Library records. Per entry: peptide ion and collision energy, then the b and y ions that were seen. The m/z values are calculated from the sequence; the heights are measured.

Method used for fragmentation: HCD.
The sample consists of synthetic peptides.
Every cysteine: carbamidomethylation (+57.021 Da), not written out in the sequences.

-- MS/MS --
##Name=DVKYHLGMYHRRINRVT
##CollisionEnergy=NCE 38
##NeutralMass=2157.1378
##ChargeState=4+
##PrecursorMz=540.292
m/z,интенсивность,отнесение
110.071,437,imm. H
120.066,302,y1
215.103,55,b2
351.213,14,y8(3+)
379.735,16,y6(2+)
468.254,89,y11(3+)
472.737,22,b8(2+)
505.949,180,y12(3+)
551.635,770,y13(3+)
557.296,28,b13(3+)
602.362,31,y5
605.990,1000,y14(3+)
647.344,48,b15(3+)
648.688,589,y15(3+)
673.367,34,y10(2+)
680.367,22,b16(3+)
681.711,29,y16(3+)
701.878,245,y11(2+)
758.420,225,y12(2+)
826.949,104,y13(2+)
892.462,22,b14(2+)
908.481,37,y14(2+)

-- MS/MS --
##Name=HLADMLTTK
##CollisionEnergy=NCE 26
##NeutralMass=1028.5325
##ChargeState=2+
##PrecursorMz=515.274
m/z,интенсивность,отнесение
147.113,102,y1
248.160,168,y2
251.150,733,b2
322.187,36,b3
349.208,95,y3
391.697,12,b7(2+)
437.214,109,b4
462.292,27,y4
568.255,69,b5
593.333,132,y5
681.339,96,b6
708.360,89,y6
779.397,1000,y7
782.387,89,b7
883.434,46,b8
892.481,468,y8

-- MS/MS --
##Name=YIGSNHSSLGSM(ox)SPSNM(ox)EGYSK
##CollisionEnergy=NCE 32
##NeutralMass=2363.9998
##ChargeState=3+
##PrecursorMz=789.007
m/z,интенсивность,отнесение
147.113,242,y1
234.145,506,y2
277.155,361,b2
397.208,134,y3
454.230,342,y4
514.721,970,y9(2+)
558.237,160,y10(2+)
583.272,214,y5
672.310,149,b6
730.308,212,y6
759.342,138,b7
844.351,240,y7
846.374,151,b8
931.383,329,y8
956.396,214,b18(2+)
959.458,286,b9
1016.480,260,b10
1028.435,1000,y9
1044.933,291,y20(2+)
1103.512,232,b11
1115.467,403,y10

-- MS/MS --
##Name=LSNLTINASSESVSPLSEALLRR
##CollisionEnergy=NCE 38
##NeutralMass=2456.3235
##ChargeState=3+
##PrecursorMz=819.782
m/z,интенсивность,отнесение
175.119,502,y1
201.123,255,b2
315.166,324,b3
428.250,62,b4
527.822,142,y9(2+)
571.338,98,y10(2+)
628.425,86,y5
664.388,300,y12(2+)
728.910,80,y13(2+)
772.426,141,y14(2+)
815.942,406,y15(2+)
827.462,132,b8
851.460,438,y16(2+)
908.482,1000,y17(2+)
965.024,679,y18(2+)
1015.547,699,y19(2+)
1054.637,85,y9
1072.089,150,y20(2+)
1141.669,110,y10
1172.627,106,y22(2+)

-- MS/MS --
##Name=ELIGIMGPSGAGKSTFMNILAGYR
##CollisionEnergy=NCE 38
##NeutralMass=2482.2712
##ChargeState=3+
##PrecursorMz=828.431
m/z,интенсивность,отнесение
175.119,814,y1
243.134,805,b2
413.239,180,b4
466.241,290,y4
579.325,523,y5
692.409,238,y6
806.452,458,y7
885.454,148,y17(2+)
913.965,191,y18(2+)
937.492,487,y8
1084.561,310,y9
1185.609,368,y10
1272.641,1000,y11
1457.757,534,y13
1672.848,205,y16

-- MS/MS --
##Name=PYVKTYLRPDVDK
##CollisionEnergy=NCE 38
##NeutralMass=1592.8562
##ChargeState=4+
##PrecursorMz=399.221
m/z,интенсивность,отнесение
147.113,927,y1
261.123,1000,b2
262.140,614,y2
360.192,149,b3
361.208,241,y3
411.892,70,b10(3+)
421.740,251,y7(2+)
503.272,215,y8(2+)
553.796,178,y9(2+)
573.288,229,y5
617.843,209,y10(2+)
729.389,201,y6
842.473,249,y7
1005.536,177,y8
1106.584,324,y9

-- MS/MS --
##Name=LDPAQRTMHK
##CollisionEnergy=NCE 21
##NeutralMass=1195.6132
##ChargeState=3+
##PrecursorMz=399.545
m/z,интенсивность,отнесение
147.113,14,y1
229.118,172,b2
284.172,6,y2
391.711,2,b7(2+)
400.713,6,y6(2+)
415.212,1,y3
436.232,16,y7(2+)
484.758,1000,y8(2+)
516.260,1,y4
525.761,3,b9(2+)
542.272,124,y9(2+)
672.361,1,y5
800.420,3,y6
871.457,2,y7

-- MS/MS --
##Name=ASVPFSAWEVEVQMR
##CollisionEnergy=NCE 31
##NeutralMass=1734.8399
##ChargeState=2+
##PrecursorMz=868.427
m/z,интенсивность,отнесение
175.119,206,y1
434.218,119,y3
533.286,327,y4
662.329,141,y5
739.858,701,y12(2+)
761.397,459,y6
890.440,680,y7
1076.519,1000,y8
1147.556,430,y9
1234.589,815,y10
1381.657,179,y11
1478.710,531,y12

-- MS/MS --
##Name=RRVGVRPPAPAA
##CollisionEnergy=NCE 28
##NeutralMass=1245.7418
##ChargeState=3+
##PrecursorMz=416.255
m/z,интенсивность,отнесение
157.108,114,b2(2+)
161.092,51,y2
206.643,47,b3(2+)
235.153,35,b4(2+)
258.145,794,y3
362.738,199,b6(2+)
459.791,70,b8(2+)
495.309,1000,b9(2+)
523.287,153,y6
579.354,465,b11(2+)
835.478,46,y9
934.547,63,y10

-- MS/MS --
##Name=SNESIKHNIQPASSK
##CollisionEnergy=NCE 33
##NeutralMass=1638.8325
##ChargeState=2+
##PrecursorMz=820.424
m/z,интенсивность,отнесение
202.082,193,b2
234.145,170,y2
321.177,333,y3
489.267,1000,y5
655.365,193,y12(2+)
844.452,127,y8
910.438,175,b8
981.511,385,y9
1023.522,230,b9
1109.606,236,y10
1151.580,320,b10

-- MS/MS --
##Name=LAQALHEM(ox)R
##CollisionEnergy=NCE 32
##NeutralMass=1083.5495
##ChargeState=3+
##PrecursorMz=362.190
m/z,интенсивность,отнесение
175.119,521,y1
185.128,416,b2
294.632,1000,y4(2+)
313.187,157,b3
322.154,355,y2
351.174,308,y5(2+)
384.224,40,b4
386.692,252,y6(2+)
450.721,53,y7(2+)
451.197,585,y3
486.240,178,y8(2+)
588.256,895,y4
701.340,385,y5
772.377,537,y6

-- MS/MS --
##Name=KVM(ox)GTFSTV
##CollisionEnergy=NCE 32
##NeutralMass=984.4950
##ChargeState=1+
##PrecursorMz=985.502
m/z,интенсивность,отнесение
219.134,169,y2
228.171,198,b2
306.166,96,y3
375.206,851,b3
432.228,345,b4
453.234,165,y4
533.275,637,b5
611.304,133,y6
680.344,1000,b6
758.339,391,y7
767.376,727,b7
857.407,151,y8
868.423,837,b8

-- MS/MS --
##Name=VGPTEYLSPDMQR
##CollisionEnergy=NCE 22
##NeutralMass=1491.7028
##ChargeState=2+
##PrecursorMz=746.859
m/z,интенсивность,отнесение
157.097,11,b2
175.119,31,y1
254.150,14,b3
303.178,27,y2
355.198,40,b4
434.218,69,y3
484.240,182,b5
549.245,21,y4
646.298,538,y5
647.304,241,b6
668.814,1000,y11(2+)
697.324,329,y12(2+)
733.330,836,y6
760.388,328,b7
846.414,415,y7
847.420,197,b8
1009.477,444,y8
1059.499,28,b10
1138.520,129,y9
1190.540,11,b11
1239.567,49,y10
1318.598,15,b12
1336.620,12,y11
1393.642,15,y12